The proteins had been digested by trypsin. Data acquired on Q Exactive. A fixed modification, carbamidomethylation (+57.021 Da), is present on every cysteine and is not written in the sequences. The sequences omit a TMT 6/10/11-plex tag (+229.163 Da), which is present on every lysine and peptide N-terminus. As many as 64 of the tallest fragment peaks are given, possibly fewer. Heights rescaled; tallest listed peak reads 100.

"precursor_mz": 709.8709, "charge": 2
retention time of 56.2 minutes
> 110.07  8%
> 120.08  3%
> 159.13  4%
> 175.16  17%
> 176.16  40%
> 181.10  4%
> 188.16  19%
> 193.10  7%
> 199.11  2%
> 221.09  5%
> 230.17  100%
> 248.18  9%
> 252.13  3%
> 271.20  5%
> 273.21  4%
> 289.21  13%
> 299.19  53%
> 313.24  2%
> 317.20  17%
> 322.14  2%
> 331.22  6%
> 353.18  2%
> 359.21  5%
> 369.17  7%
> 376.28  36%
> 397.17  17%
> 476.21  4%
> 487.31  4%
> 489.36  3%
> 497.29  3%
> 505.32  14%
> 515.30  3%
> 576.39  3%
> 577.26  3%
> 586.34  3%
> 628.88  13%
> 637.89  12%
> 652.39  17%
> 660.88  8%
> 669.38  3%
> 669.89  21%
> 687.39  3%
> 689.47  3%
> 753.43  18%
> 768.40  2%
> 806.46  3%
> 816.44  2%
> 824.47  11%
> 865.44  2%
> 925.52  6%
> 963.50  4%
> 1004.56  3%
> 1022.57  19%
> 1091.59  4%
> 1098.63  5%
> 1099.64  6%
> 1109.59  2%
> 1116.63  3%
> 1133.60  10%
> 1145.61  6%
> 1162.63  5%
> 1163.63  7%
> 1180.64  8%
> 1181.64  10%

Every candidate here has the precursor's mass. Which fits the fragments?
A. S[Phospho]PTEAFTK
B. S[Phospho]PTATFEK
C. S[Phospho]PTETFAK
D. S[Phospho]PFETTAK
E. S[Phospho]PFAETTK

Answer: B

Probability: 0.99
Fragment annotation:
230.17: intact tag
376.28: y1
1022.57: y7
753.43: y4
652.39: y3
397.17: b1
505.32: y2
824.47: y5
660.88: prec-H3PO4^2
369.17: a1
925.52: y6
487.31: y2-H2O
476.21: b2-H2O
1004.56: y7-H2O
669.38: b5-H3PO4
806.46: y5-H2O
577.26: b3-H2O
497.29: b3-H3PO4
120.08: immonium F
816.44: b6-H3PO4